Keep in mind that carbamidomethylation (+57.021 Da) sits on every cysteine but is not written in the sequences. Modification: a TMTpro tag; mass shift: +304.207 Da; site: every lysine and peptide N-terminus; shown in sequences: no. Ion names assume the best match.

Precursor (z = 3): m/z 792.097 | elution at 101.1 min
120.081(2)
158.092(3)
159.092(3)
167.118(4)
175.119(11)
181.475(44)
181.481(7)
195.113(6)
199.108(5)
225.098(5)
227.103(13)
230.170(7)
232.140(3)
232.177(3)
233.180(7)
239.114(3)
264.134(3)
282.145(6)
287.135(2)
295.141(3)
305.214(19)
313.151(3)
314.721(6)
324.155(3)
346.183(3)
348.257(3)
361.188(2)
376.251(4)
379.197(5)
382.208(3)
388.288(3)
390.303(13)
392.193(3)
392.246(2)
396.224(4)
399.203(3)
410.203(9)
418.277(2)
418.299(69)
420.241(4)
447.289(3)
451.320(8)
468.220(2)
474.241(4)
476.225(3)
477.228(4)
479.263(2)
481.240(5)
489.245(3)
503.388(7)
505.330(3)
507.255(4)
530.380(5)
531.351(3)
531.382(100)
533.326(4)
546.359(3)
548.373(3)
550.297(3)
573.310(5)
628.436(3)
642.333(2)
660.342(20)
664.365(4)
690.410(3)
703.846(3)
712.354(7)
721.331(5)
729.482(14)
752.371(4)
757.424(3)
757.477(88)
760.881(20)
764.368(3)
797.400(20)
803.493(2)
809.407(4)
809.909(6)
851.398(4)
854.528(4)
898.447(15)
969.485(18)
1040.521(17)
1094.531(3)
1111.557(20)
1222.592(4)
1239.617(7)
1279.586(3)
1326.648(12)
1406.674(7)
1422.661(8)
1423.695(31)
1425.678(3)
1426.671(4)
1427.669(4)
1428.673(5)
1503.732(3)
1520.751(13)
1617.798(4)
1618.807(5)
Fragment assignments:
- y1 +R, 175.119
- y2 +G, 232.140
- y3 +N, 346.183
- y4 +Q, 474.241
- y5 +V, 573.310
- y6 +S, 660.342
- y7 +H, 797.400
- y7^2, 399.203
- y8 +T, 898.447
- y9 +A, 969.485
- y10 +A, 1040.521
- y11 +A, 1111.557
- y12 +Q, 1239.617
- y13 +S, 1326.648
- y14 +P, 1423.695
- y14^2, 712.354
- y15 +P, 1520.751
- y15^2, 760.881
- y16 +P, 1617.798
- y16^2, 809.407
- b1 +L, 418.299
- b2 +L, 531.382
- b3 +P, 628.436
- b4 +E, 757.477
- b5 +P, 854.528
- y1-NH3, 158.092
- y6-H2O, 642.333
- y11-NH3, 1094.531
- y12-NH3, 1222.592
- y14-NH3, 1406.674
- y14-NH3^2, 703.846
- y15-NH3, 1503.732
- y15-NH3^2, 752.371
- a1, 390.303
- a2, 503.388
- a4, 729.482
- internal PP-CO, 167.118
- internal PP, 195.113
- internal PE-CO, 199.108
- internal HS, 225.098
- internal PE, 227.103
- internal TH, 239.114
- internal PPS-H2O, 264.134
- internal PPS, 282.145
- internal SQA, 287.135
- internal PSQ-H2O, 295.141
- internal PSQ, 313.151
- internal PEP, 324.155
- internal PPPS, 379.197
- internal PPSQ, 410.203
- internal PPSQA, 481.240
- internal PPPSQ, 507.255
- intact tag, 305.214
- y16^2 isotope, 809.909
- y16 isotope, 1618.807
Top candidate: LLPEPPPSQAAATHSVQNGR, probability 99%
Molecular formula: C97[13C]7H169N29[15N]2O32
Monoisotopic mass: 2373.2725 Da
Share of listed intensity explained: 76%
Bond coverage: 19 of 19
Observed mass: 2373.269 Da
Stretches of unproven order: none

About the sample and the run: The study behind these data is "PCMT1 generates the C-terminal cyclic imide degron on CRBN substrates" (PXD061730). The study covers Homo sapiens and Mus musculus. The study tests whether the enzyme PCMT1 forms the C-terminal cyclic imide degron recognised by cereblon (CRBN), and how PCMT1 and CRBN regulate substrates such as GLUL and PPA1. The deposited runs are high-pH fractions of one TMT-multiplexed proteome of hippocampus from wild-type and Crbn knockout mice, with 4 mice per genotype. Urea lysis, reduction and alkylation, methanol-chloroform precipitation, Lys-C/trypsin digestion, TMTpro 16-plex labelling, high-pH reverse-phase fractionation into 20 pooled fractions, LC-MS/MS on an Orbitrap Eclipse. The sample: run type: fraction series; material: hippocampus; tmt channels: wild type and Crbn knockout mice (4 each); fraction: 10. The proteins were cleaved with trypsin. Data were collected with HCD fragmentation on Orbitrap Eclipse.